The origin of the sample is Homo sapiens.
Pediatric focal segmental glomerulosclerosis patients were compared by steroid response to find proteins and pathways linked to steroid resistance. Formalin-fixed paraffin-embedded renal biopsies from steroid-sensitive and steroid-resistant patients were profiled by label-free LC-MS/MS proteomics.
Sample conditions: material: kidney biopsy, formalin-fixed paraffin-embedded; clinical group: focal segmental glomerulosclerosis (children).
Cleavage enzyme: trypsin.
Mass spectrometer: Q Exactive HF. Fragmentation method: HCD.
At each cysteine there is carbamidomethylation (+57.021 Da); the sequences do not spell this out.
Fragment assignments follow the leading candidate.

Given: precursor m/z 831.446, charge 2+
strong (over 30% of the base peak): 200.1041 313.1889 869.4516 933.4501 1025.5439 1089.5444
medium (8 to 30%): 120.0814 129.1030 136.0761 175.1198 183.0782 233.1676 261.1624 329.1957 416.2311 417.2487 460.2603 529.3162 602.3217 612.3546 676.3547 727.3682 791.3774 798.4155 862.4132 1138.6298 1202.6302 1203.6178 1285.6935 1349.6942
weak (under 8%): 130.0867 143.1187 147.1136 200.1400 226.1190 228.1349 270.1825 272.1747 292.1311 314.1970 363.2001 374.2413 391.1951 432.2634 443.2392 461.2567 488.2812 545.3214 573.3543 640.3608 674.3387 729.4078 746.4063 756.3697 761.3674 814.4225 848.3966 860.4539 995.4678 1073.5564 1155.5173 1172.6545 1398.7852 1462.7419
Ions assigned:
200.1041: b2
313.1889: b3
933.4501: y9
1089.5444: y10
869.4516: y9-CH4SO
1025.5439: y10-CH4SO
862.4132: y8
1202.6302: y11
1138.6298: y11-CH4SO
1285.6935: y12-CH4SO
1349.6942: y12
798.4155: y8-CH4SO
183.0782: b2-NH3
261.1624: int(IF)
120.0814: imm(F)
329.1957: y3
791.3774: y7
460.2603: b4
676.3547: y6
416.2311: y4
175.1198: y1
233.1676: int(IF-CO)
612.3546: y6-CH4SO
529.3162: y5
272.1747: y2
573.3543: b5
1398.7852: y13-CH4SO
228.1349: int(K(+27.99)A)
432.2634: a4
200.1400: int(K(+27.99)A-CO)
443.2392: b4-NH3
270.1825: int(LK(+27.99))
Possible sequences: {"AQIFLK(+27.99)AADM(+15.99)LSGPR": 0.90}
Modifications: formylation on K6 and oxidation on M10; Formula: C73H120N20O22S; Theoretical neutral mass: 1660.8607 Da; Share of listed intensity explained: 75%; Bonds covered: 13 of 14; Precursor neutral mass: 1660.877 Da; Residues whose order the peaks leave open: A1-Q2